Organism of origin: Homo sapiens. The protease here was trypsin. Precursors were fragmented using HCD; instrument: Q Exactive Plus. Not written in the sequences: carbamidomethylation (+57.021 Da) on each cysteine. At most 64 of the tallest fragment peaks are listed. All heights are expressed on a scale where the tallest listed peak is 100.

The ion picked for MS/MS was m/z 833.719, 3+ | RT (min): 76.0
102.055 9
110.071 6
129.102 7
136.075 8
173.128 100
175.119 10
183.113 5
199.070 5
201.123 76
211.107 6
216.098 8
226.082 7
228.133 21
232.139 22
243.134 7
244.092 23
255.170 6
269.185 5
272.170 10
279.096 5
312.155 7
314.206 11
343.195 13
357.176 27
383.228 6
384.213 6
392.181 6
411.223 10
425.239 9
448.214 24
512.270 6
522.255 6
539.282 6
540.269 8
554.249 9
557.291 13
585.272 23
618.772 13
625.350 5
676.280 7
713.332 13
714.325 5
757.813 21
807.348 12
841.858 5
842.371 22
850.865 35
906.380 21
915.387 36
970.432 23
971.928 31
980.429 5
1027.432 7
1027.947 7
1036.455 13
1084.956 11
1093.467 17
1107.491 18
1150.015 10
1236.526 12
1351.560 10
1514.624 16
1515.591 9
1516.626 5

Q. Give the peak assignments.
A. y1 175.12, y2 232.14, y4 448.21, y5 585.27, y6 713.33, y7 842.37, y8 970.43, y9 1107.49, y9 2+ 554.25, y10 1236.53, y10 2+ 618.77, y11 1351.56, y11 2+ 676.28, y12 1514.62, y12 2+ 757.81, y13 2+ 807.35, y14 2+ 850.87, y15 2+ 915.39, y16 2+ 971.93, y17 2+ 1036.46, y18 2+ 1093.47, y19 2+ 1150.02, b2 201.12, b3 314.21, b5 557.29, y4-NH3 2+ 216.10, y14-H2O 2+ 841.86, y15-H2O 2+ 906.38, y18-NH3 2+ 1084.96, b2-H2O 183.11, b4-NH3 411.22, b5-H2O 539.28, b5-NH3 540.27, a2 173.13, int(NE-H2O) 226.08, int(LN) 228.13, int(EI) 243.13, int(NE) 244.09, int(YD) 279.10, int(LNE) 357.18, imm. E 102.06, imm. H 110.07, imm. Y 136.08

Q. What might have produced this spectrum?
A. SLLNEIESVYDEHQEQHSEGR
Match confidence: near certain

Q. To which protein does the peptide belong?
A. Paired amphipathic helix protein Sin3b (SIN3B, O75182), residues 623 to 643.

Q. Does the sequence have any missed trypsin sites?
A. None were missed.

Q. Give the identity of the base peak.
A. m/z 173.128, ion a2, the first 2 residues (SL), charge 1+, minus CO.